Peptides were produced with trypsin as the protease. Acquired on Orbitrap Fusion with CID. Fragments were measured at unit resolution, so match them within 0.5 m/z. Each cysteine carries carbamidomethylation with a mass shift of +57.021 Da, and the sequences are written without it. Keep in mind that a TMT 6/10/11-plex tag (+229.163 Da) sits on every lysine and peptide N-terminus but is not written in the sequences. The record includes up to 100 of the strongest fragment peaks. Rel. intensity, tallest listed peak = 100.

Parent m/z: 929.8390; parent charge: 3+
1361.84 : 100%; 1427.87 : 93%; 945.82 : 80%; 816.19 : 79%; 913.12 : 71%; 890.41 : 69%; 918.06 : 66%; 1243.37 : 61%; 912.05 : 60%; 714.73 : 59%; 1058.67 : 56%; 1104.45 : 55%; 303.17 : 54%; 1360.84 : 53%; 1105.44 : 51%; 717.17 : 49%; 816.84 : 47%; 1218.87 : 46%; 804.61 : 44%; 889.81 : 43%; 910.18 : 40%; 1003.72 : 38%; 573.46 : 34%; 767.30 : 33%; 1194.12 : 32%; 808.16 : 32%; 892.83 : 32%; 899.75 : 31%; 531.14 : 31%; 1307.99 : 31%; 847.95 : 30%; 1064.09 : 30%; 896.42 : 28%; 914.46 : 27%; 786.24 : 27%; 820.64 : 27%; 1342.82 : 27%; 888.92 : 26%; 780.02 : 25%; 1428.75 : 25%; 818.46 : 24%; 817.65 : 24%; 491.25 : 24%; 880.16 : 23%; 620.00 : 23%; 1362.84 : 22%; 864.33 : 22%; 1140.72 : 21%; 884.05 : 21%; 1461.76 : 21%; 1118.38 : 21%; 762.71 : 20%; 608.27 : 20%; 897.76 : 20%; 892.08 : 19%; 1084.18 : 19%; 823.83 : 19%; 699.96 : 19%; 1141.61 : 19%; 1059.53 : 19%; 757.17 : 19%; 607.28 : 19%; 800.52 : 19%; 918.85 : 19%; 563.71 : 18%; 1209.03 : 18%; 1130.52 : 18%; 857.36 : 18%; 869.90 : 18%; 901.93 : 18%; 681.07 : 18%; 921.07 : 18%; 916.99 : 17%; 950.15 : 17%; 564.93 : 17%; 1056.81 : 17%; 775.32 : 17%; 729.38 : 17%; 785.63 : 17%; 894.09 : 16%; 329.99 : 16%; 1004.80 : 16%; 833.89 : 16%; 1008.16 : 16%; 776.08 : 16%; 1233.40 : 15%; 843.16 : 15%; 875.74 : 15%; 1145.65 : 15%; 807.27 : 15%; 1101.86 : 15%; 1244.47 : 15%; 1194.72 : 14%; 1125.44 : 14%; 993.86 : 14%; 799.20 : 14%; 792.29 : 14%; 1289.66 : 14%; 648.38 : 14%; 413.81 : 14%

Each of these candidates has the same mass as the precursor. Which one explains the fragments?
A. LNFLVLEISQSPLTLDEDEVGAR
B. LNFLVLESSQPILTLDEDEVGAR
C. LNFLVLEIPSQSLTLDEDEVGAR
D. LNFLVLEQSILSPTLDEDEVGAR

Choose B, LNFLVLESSQPILTLDEDEVGAR.

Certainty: 0.99
Assigned peaks: y13 at 1427.87, y8 at 890.41, b20 2+ at 1243.37, y13 2+ at 714.73, b7 at 1058.67, y10 at 1104.45, y3 at 303.17, b10 at 1360.84, y9 at 1003.72, b19 2+ at 1194.12, b14 2+ at 892.83, y5 at 531.14, b12 2+ at 786.24, b10-H2O at 1342.82, y13 isotope at 1428.75, b7 isotope at 1059.53, y7 at 775.32, b11 2+ at 729.38, y9 isotope at 1004.80, b8 at 1145.65